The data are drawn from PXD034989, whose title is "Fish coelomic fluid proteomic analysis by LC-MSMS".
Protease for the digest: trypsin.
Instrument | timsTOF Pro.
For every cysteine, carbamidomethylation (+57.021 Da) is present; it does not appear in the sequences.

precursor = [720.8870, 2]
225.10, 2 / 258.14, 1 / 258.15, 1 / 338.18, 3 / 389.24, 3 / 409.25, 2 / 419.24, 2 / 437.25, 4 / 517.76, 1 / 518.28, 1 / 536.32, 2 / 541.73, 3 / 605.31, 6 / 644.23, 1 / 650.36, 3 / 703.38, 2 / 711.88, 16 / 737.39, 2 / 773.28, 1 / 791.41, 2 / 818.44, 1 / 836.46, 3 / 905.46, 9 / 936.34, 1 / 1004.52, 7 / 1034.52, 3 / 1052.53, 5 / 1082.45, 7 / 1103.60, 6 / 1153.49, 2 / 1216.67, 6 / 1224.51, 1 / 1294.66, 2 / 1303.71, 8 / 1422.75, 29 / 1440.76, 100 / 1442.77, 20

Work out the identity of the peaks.
389.24	y3
518.28	y4
605.31	y5
791.41	y7
905.46	y8
1004.52	y9
1103.60	y10
1216.67	y11
1303.71	y12
225.10	b2
338.18	b3
437.25	b4
536.32	b5
650.36	b6
737.39	b7
836.46	b8
1052.53	b10
1294.66	b12
258.14	y2-H2O
419.24	b4-H2O
818.44	b8-H2O
1034.52	b10-H2O
517.76	b10-H2O^2
409.25	a4
711.88	parent-H2O^2
1440.76	parent

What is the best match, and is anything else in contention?
HSLVVNSVSELEK
Match confidence: 99%
Other possibilities: none

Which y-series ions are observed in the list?
y3, y4, y5, y7, y8, y9, y10, y11 and y12.

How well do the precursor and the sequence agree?
The expected m/z is 720.8883, making the error -1.8 ppm.